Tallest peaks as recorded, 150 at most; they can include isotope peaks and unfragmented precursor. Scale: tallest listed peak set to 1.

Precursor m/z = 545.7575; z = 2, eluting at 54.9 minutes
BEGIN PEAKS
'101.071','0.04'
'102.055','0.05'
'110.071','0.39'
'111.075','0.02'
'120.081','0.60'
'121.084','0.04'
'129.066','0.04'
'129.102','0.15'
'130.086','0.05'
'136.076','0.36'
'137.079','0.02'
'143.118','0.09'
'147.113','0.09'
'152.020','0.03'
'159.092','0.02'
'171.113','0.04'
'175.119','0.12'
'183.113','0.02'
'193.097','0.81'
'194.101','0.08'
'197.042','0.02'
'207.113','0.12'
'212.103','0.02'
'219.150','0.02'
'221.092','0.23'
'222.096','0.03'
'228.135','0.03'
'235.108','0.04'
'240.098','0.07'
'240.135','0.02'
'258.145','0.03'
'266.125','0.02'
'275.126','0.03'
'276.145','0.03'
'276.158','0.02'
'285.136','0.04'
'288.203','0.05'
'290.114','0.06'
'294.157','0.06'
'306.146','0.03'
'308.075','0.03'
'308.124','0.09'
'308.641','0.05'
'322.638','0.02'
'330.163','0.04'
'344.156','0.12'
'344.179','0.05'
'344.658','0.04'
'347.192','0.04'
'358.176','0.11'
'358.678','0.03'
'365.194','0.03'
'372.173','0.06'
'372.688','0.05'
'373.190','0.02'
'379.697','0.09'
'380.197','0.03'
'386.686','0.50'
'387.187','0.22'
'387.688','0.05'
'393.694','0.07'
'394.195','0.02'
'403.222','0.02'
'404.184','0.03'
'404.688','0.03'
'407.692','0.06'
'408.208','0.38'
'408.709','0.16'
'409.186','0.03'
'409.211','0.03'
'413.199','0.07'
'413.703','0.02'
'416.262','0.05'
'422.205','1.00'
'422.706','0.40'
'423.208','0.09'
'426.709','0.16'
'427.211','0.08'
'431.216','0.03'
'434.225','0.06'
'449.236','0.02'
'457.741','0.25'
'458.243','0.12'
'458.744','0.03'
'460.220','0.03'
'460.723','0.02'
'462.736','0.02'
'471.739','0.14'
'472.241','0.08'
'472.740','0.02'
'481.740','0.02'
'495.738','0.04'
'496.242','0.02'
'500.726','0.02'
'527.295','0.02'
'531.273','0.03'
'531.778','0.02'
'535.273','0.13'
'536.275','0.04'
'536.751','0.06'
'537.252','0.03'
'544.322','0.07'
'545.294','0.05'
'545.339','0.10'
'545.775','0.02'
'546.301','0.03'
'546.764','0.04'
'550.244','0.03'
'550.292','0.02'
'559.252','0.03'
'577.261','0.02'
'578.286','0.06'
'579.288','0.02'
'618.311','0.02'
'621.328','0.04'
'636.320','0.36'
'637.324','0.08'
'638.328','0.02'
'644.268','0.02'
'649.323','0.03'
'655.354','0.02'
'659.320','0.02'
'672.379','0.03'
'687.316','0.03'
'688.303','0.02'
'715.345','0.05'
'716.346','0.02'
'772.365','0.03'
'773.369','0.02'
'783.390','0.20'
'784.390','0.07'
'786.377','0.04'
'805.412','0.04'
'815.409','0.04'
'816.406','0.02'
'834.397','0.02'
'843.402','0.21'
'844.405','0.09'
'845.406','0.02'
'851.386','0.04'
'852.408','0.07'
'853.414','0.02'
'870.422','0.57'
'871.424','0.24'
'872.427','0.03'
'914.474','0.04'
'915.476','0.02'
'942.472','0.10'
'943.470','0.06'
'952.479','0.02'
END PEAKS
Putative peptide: GYSFTTSAEK
Probability correct: 0.99
Monoisotopic mass: 1089.4979 Da; Mass error: +2.4 ppm; Explained intensity: 40%; Backbone bonds with an ion: 8 of 9; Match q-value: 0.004; Precursor neutral mass: 1089.500 Da; Stretches of unproven order: G1-Y2
Annotation: 102.055 immonium E | 120.081 immonium F | 121.084 immonium F 13C | 129.102 y1-H2O+ | 130.086 y1-NH3+ | 136.076 immonium Y | 137.079 immonium Y 13C | 147.113 y1+ | 193.097 a2+ | 194.101 a2+ 13C | 207.113 internal-SF-CO | 221.092 b2+ | 222.096 b2+ 13C | 235.108 internal-SF | 258.145 y2-H2O+ | 276.158 y2+ | 290.114 b3-H2O+ | 308.124 b3+ | 330.163 y3-NH3+ | 347.192 y3+ | 426.709 y8-H2O++ | 427.211 y8-H2O++ 13C | 434.225 y4+ | 535.273 y5+ | 536.275 y5+ 13C | 536.751 precursor-H2O++ | 537.252 precursor-H2O++ 13C | 618.311 y6-H2O+ | 636.320 y6+ | 637.324 y6+ 13C | 638.328 y6+ 13C2 | 783.390 y7+ | 784.390 y7+ 13C | 852.408 y8-H2O+ | 853.414 y8-H2O+ 13C | 870.422 y8+ | 871.424 y8+ 13C | 872.427 y8+ 13C2

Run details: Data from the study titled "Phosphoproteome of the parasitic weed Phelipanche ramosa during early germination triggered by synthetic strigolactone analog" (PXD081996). Phenol protein extraction with phosphatase inhibitors, SP3 trypsin digestion, TiO2 phosphopeptide enrichment; nanoLC (PepMap Neo C18, 120 min gradient) on Orbitrap Exploris 240, data-dependent HCD, label-free. Sample details: organism: Phelipanche ramosa; material: seeds. The digestion used trypsin. Acquisition details: instrument Orbitrap Exploris 240, fragmentation HCD.